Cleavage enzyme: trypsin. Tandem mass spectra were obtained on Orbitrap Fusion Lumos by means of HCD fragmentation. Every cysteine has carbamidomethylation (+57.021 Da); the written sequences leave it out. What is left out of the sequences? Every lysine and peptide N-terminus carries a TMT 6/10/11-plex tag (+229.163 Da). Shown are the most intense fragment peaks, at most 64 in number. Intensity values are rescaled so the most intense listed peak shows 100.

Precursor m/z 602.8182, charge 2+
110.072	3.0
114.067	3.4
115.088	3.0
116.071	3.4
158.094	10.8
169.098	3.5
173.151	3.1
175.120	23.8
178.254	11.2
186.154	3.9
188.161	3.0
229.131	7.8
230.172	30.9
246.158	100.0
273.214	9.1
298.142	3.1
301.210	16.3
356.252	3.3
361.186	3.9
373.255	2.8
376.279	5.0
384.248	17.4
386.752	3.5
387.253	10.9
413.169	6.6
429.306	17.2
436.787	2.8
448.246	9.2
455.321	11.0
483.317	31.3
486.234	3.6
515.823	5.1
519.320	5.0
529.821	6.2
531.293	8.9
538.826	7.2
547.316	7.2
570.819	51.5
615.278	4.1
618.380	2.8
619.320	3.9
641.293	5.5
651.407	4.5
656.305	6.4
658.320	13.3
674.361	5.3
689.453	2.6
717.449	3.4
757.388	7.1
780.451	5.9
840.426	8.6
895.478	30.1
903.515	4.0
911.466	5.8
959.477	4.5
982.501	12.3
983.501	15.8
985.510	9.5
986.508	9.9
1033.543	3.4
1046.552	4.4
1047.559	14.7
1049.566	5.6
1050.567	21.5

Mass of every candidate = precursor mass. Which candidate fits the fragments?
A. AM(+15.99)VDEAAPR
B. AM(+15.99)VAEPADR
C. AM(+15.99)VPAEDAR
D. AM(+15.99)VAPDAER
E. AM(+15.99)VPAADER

(C)

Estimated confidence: confident, 99%
Fragment ions:
ion	m/z
y1-NH3	158.094
y1	175.120
y2-NH3	229.131
tag ion	230.172
y2	246.158
a1	273.214
PAE internal	298.142
b1	301.210
y3	361.186
b2-CH4SO	384.248
PAED internal	413.169
b2	448.246
b3-CH4SO	483.317
a3	519.320
b3	547.316
prec-CH4SO^2	570.819
y6-NH3	641.293
b5-CH4SO	651.407
y6	658.320
y7	757.388
b6-CH4SO	780.451
y8-CH4SO	840.426
b7-CH4SO	895.478
b7	959.477